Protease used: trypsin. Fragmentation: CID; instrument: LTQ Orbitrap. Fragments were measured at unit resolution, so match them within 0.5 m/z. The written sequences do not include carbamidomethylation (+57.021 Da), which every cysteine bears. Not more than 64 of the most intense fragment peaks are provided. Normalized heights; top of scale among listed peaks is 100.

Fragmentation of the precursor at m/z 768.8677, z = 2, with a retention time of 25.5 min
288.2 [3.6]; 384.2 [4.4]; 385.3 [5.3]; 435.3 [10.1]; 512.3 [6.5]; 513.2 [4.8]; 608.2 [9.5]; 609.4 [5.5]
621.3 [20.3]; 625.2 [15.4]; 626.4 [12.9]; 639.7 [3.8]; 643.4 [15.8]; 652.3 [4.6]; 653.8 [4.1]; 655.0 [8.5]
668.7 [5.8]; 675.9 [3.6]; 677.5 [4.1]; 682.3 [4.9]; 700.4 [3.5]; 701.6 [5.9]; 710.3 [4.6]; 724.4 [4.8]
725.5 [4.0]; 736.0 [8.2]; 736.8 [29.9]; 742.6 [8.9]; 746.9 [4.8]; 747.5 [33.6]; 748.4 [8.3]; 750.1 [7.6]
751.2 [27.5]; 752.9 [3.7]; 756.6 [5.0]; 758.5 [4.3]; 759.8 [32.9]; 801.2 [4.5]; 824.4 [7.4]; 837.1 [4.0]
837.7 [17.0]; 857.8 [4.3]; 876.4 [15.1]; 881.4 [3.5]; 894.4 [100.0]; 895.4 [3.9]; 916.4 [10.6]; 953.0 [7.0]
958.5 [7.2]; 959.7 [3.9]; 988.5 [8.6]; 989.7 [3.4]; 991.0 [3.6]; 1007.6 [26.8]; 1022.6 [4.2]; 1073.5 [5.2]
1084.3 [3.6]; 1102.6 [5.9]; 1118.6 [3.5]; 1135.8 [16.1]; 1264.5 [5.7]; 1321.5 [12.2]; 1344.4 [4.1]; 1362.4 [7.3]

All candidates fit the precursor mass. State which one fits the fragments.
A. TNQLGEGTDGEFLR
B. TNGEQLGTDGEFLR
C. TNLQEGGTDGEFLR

Best fit: B

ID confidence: confident, 99%
What each peak is: 288.2 is y2, 384.2 is b4-H2O, 385.3 is b4-NH3, 435.3 is y3, 512.3 is b5-H2O, 621.3 is y5, 625.2 is b6-H2O, 643.4 is b6, 682.3 is b7-H2O, 700.4 is b7, 759.8 is p-H2O^2, 801.2 is b8, 837.7 is y7, 876.4 is y8-H2O, 894.4 is y8, 895.4 is y8 13C, 916.4 is b9, 1007.6 is y9, 1084.3 is b11-H2O, 1102.6 is b11, 1118.6 is y10-NH3, 1135.8 is y10, 1264.5 is y11, 1321.5 is y12